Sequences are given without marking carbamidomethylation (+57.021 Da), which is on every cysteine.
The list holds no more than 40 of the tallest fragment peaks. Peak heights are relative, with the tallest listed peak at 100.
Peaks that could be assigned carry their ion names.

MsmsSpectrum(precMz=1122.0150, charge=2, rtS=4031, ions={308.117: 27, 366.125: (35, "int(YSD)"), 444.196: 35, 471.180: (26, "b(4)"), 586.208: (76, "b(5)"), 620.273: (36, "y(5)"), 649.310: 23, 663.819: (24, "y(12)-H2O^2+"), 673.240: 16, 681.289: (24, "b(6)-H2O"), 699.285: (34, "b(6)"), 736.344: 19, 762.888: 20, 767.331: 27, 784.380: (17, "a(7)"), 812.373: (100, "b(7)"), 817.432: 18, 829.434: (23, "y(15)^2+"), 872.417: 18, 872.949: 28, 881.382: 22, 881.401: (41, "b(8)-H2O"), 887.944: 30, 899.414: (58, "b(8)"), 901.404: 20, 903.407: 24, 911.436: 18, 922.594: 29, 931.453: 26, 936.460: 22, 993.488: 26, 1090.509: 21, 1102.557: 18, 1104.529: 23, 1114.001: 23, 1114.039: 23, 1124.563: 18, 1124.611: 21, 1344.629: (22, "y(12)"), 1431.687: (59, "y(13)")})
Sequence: GYYSDILSPGTLDQLGEVCR
How sure: 90%
Share of listed intensity explained: 49% | Precursor neutral mass: 2242.015 Da | Stretches of unproven order: G1-S4, P9-L15, G16-R20

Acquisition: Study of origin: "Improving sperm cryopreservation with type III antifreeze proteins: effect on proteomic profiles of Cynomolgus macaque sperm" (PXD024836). Proteolysis was carried out with trypsin. Mass spectrometer: timsTOF Pro.